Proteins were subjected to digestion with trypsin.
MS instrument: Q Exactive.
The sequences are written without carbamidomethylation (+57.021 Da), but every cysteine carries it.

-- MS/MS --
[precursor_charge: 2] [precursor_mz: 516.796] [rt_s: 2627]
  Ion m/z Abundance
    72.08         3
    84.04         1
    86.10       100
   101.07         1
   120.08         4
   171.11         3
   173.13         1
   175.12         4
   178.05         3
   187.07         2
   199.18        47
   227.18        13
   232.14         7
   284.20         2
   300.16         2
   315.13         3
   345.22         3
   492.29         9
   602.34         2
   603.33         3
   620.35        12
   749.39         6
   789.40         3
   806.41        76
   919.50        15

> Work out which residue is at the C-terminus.
Arginine, written R.

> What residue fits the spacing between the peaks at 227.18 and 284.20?
The step is 57.02; glycine (G) has residue mass 57.02 and matches it.

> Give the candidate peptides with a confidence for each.
1. ILGEQFLGR (0.99)

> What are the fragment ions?
y(1) +R (175.12) | y(2) +G (232.14) | y(3) +L (345.22) | y(4) +F (492.29) | y(5) +Q (620.35) | y(6) +E (749.39) | y(7) +G (806.41) | y(8) +L (919.50) | b(2) +IL (227.18) | b(3) +G (284.20) | y(5)-NH3 (603.33) | a(2) (199.18) | internal LG (171.11) | internal GE (187.07) | internal LGE (300.16) | internal GEQ (315.13) | E-H2O immonium (84.04) | L/I immonium (86.10) | Q immonium (101.07) | F immonium (120.08)

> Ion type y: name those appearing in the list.
y1, y2, y3, y4, y5, y6, y7 and y8.

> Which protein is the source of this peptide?
Phosphoribosylglycinamide formyltransferase (purN, A0A9R0NRL4), residues 97 to 105.

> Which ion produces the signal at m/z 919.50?
m/z 919.50 is assigned as y(8), that is, the last 8 residues (LGEQFLGR), charge 1+.

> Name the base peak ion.
The annotation at m/z 86.10 is L/I immonium, which stands for the immonium ion of leucine or isoleucine.